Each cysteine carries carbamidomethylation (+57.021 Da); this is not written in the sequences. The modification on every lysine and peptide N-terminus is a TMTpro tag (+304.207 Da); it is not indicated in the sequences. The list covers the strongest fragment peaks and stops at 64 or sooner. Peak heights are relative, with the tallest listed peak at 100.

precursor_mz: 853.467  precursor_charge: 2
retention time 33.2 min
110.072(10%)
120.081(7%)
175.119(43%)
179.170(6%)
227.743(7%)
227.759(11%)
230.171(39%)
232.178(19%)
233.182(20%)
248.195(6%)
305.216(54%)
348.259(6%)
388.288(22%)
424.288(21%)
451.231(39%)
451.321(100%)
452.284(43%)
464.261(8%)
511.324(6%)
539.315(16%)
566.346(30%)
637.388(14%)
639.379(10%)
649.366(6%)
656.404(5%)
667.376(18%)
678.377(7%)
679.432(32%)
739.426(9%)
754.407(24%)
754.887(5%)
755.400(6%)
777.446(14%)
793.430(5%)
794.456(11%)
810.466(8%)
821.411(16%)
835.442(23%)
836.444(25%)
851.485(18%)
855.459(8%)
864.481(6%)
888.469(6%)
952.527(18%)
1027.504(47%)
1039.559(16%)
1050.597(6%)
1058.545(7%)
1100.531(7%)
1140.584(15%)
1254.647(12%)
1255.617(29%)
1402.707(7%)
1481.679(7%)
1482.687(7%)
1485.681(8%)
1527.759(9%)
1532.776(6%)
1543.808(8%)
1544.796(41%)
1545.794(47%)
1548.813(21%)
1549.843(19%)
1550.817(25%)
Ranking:
1) FSQSTGDIDK 99%
Modified residues: only the fixed ones; Calculated monoisotopic mass: 1704.9180 Da; Protein: Transcription initiation factor TFIID subunit 1 (TAF1, P21675); Position in protein: 342-351; Residues the ladder does not order: none
Fragment assignments: imm. F at 120.081 | cleaved tag at 305.216 | a1+ at 424.288 | y1+ at 451.321 | b1+ at 452.284 | a2+ at 511.324 | b2+ at 539.315 | y2+ at 566.346 | a3+ at 639.379 | b3-H2O+ at 649.366 | b3+ at 667.376 | y3+ at 679.432 | b4+ at 754.407 | y4+ at 794.456 | y5+ at 851.485 | b5+ at 855.459 | y6+ at 952.527 | b7+ at 1027.504 | y7+ at 1039.559 | b8+ at 1140.584 | y9+ at 1254.647 | b9+ at 1255.617

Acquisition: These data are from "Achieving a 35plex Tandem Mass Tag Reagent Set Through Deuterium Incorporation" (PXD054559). The sample was prepared from Homo sapiens. Conditions of this sample: material: cells. The peptides result from digestion with trypsin. Fragmentation type: HCD.